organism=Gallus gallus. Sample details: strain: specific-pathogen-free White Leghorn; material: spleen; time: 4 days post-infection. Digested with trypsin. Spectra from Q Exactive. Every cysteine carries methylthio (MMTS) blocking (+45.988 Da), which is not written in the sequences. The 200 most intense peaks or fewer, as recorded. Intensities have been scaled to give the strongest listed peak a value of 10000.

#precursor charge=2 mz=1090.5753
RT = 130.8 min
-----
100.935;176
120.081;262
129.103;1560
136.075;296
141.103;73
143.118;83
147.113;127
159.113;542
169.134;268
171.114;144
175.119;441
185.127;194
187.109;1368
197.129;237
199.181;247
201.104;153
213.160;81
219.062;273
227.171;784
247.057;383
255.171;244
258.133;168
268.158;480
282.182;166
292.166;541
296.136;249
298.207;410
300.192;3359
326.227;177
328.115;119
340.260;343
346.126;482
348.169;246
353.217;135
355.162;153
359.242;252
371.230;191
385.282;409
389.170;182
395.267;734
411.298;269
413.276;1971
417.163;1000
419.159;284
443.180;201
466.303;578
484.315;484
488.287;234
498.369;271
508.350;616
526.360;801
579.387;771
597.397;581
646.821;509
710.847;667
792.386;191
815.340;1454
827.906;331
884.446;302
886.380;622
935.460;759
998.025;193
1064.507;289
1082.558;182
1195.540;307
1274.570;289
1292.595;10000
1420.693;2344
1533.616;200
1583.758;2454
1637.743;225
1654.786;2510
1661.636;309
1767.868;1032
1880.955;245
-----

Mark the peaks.
  175.119 y(1) +R
  359.242 y(3) +IA
  488.287 y(4) +E
  935.460 y(8)
  1064.507 y(9) +E
  1195.540 y(10) +M
  1292.595 y(11) +P
  1420.693 y(12) +K
  710.847 y(12)²⁺
  1583.758 y(13) +Y
  792.386 y(13)²⁺
  1654.786 y(14) +A
  827.906 y(14)²⁺
  1767.868 y(15) +L
  884.446 y(15)²⁺
  1880.955 y(16) +L
  187.109 b(2) +SV
  300.192 b(3) +L
  413.276 b(4) +L
  526.360 b(5) +L
  597.397 b(6) +A
  1274.570 y(11)-H2O
  1637.743 y(14)-NH3
  282.182 b(3)-H2O
  395.267 b(4)-H2O
  508.350 b(5)-H2O
  579.387 b(6)-H2O
  159.113 a(2)
  385.282 a(4)
  498.369 a(5)
  185.127 internal-LA
  213.160 internal-VL
  292.166 internal-YK
  340.260 internal-LLL
  411.298 internal-LLLA
  120.081 Imm-F
  136.075 Imm-Y

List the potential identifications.
SVLLLAYKPMEGNFEEIAR (firm)

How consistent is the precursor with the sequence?
Computed m/z 1090.5746, giving +0.6 ppm error.

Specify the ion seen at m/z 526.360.
m/z 526.360 is labelled b(5), which refers to the first 5 residues (SVLLL), charge 1+.